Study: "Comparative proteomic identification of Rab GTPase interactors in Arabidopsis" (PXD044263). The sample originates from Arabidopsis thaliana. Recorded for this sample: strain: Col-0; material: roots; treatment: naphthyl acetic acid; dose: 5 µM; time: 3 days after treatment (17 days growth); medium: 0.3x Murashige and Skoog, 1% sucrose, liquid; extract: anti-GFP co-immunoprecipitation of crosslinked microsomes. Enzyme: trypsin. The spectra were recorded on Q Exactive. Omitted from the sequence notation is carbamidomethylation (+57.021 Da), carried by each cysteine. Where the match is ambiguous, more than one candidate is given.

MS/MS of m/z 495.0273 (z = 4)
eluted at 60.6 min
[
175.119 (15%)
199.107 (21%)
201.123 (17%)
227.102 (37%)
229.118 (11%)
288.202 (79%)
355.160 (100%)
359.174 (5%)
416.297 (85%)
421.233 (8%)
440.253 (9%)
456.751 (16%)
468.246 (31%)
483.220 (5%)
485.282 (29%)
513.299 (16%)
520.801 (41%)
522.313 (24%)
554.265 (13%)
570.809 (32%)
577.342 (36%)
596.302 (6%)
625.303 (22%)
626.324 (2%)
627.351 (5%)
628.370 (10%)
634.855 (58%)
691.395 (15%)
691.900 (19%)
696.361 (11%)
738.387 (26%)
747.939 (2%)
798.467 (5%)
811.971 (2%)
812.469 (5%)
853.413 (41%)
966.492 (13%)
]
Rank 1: GAPEQILDLANARPDLRK
P(correct): 0.99
Close rivals: none found
Elemental formula: C85H145N27O27
Precursor error: -0.1 ppm
Backbone bonds with an ion: 9 of 17
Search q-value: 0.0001
Observed mass: 1976.080 Da
Residues whose order the peaks leave open: G1-E4, N11-R13, P14-D15, L16-K18
Peaks accounted for:
- 355.160: b4
- 416.297: y3
- 634.855: y11++
- 520.801: y9++
- 227.102: int(PE)
- 577.342: y10++
- 468.246: int(PEQI)
- 485.282: y8++
- 199.107: int(PE-CO)
- 691.900: y12++ M+1
- 201.123: int(LD-CO)
- 691.395: y12++
- 229.118: int(LD)
- 628.370: y5
- 596.302: b6
- 483.220: b5
- 747.939: y13++
- 811.971: y14++